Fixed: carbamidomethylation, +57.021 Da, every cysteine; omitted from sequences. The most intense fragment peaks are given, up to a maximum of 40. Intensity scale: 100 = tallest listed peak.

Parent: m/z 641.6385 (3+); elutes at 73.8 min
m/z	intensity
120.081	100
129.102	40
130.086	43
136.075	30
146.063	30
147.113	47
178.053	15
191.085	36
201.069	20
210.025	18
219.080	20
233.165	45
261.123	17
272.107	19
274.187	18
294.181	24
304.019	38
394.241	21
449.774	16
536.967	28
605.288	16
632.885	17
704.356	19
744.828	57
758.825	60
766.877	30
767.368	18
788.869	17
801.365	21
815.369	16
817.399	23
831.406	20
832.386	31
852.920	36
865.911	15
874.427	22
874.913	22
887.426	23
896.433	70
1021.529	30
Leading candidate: MSATFIGNNTAIQELFK plus a calcium ion in place of two protons (+37.947 Da), site not determined
How sure: tentative, 40%
Close rivals: anything else - tentative, 60%
Fragment annotation:
147.113 y1
294.181 y2
766.877 y13++
817.399 y14++
852.920 y15++
896.433 y16++
219.080 b2
129.102 y1-H2O
130.086 y1-NH3
887.426 y16-H2O++
201.069 b2-H2O
272.107 b3-H2O
191.085 a2
120.081 imm(F)

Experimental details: This sample is of Homo sapiens origin. Sample conditions: material: oocyte (single cell); time: metaphase II; treatment: in vivo maturation. Digestion was done with trypsin. For these measurements the instrument was Q Exactive HF and fragmentation was done by HCD.